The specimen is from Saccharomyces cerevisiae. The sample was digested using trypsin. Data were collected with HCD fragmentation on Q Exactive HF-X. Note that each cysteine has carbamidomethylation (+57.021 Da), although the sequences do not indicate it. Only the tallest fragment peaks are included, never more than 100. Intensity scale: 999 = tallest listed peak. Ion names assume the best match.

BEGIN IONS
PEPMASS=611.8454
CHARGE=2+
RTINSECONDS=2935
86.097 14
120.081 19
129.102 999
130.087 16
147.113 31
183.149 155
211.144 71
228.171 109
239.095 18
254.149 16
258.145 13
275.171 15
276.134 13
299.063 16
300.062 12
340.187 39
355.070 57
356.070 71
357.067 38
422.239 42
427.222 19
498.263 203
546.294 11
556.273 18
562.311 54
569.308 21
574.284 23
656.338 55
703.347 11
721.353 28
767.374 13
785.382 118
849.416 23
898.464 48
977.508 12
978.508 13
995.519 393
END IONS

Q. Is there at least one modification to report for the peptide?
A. No, none to report.

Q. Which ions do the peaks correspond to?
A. 86.097 [imm(L/I)]; 120.081 [imm(F)]; 129.102 [y1-H2O]; 130.087 [y1-NH3]; 147.113 [y1]; 211.144 [b2-NH3]; 228.171 [b2]; 258.145 [y2-NH3]; 275.171 [y2]; 276.134 [FQ internal]; 340.187 [PIE internal]; 422.239 [y3]; 427.222 [PIES internal]; 498.263 [y8²⁺]; 562.311 [y9²⁺]; 569.308 [y4]; 574.284 [PIESF internal]; 656.338 [y5]; 721.353 [PIESFF internal]; 767.374 [y6-H2O]; 785.382 [y6]; 898.464 [y7]; 977.508 [y8-H2O]; 978.508 [y8-H2O 13C]; 995.519 [y8]

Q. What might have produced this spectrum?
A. VKPIESFFQK
Reliability: firm, 99%